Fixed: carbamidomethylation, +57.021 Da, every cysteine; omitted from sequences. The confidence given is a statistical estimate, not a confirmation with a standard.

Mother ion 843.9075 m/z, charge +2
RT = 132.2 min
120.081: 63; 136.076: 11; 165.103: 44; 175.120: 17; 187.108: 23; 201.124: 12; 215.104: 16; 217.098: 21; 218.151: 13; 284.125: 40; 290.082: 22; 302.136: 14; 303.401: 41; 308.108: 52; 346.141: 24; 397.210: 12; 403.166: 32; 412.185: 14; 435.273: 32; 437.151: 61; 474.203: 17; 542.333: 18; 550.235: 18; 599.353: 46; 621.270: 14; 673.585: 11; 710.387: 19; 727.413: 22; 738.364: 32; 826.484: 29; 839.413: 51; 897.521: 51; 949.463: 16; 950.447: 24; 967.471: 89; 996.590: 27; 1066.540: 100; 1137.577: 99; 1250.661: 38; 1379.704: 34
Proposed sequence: FCELAVQTGMDIFR 99%
PTMs: only the fixed ones; Molecular formula: C74H115N19O22S2; Monoisotopic mass: 1685.7905 Da; Intensity explained: 60%; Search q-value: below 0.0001; Stretches of unproven order: F1-C2, G9-D11, I12-F13
Assigned peaks: 1066.540 y9 | 1137.577 y10 | 967.471 y8 | 120.081 immonium F | 437.151 b3 | 308.108 b2 | 839.413 y7 | 1250.661 y11 | 1379.704 y12 | 738.364 y6 | 403.166 int. CEL | 435.273 y3 | 950.447 y8-NH3 | 290.082 int. CE | 550.235 b4 | 175.120 y1 | 474.203 int. CELA | 621.270 b5

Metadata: Sample organism: Drosophila melanogaster. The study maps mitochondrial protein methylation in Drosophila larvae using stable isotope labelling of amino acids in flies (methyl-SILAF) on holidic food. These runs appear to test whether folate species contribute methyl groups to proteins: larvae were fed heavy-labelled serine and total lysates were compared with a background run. Peptides were generated by digestion with trypsin. Which fragmentation method? HCD.